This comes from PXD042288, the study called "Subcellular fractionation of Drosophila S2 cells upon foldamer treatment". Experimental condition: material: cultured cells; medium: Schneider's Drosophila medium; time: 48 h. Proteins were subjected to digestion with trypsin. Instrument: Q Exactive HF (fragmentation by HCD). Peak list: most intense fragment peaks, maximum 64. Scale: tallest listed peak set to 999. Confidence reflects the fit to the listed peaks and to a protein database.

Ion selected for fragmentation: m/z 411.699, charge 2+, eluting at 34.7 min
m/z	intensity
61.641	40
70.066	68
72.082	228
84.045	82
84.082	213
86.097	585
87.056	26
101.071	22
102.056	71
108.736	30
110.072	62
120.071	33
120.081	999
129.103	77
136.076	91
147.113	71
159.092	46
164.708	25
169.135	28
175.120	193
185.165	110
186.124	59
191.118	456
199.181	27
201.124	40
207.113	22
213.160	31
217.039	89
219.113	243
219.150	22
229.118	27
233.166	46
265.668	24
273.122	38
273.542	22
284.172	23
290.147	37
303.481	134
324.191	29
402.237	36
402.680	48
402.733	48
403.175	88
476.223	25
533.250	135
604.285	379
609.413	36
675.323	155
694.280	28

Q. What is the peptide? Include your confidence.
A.
1. FAAGWDR: firm

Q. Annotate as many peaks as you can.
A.
120.081  Imm-F
159.092  Imm-W
175.120  y1
191.118  a2
219.113  b2
273.122  y2-NH3
290.147  b3
476.223  y3
533.250  b5
604.285  y5
675.323  y6

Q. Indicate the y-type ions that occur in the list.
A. y1, y3, y5 and y6.

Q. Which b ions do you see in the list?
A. b2, b3 and b5.

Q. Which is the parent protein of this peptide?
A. Molybdenum cofactor synthesis protein cinnamon (cin, P39205), residues 504 to 510 (shared; other genes: 1).